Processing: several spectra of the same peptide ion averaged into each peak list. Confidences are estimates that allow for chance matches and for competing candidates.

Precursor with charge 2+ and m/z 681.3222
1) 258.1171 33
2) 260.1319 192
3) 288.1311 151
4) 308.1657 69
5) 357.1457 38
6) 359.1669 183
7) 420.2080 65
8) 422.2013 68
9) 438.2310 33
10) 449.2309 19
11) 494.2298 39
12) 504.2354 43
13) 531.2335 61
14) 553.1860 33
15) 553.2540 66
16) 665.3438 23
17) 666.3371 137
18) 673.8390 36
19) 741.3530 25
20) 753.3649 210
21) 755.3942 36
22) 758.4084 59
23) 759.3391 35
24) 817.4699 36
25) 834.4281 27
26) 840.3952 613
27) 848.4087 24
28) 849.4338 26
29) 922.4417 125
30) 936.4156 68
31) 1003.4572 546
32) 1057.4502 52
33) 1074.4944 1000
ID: TWAYSSLDQYK
Match confidence: near certain
Mods: none; Formula: C63H88N14O20; Monoisotopic mass: 1360.6299 Da; Backbone bonds with an ion: 7 of 10; Order taken from the database: T1-W2, Q9-K11
Interpreted peaks:
1074.4944,y9
840.3952,y7
1003.4572,y8
753.3649,y6
260.1319,a2
359.1669,b3
288.1311,b2
666.3371,y5
553.2540,y4
438.2310,y3
258.1171,int(WA)

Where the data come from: This sample is of Zea mays origin. Fragmentation mode: CID.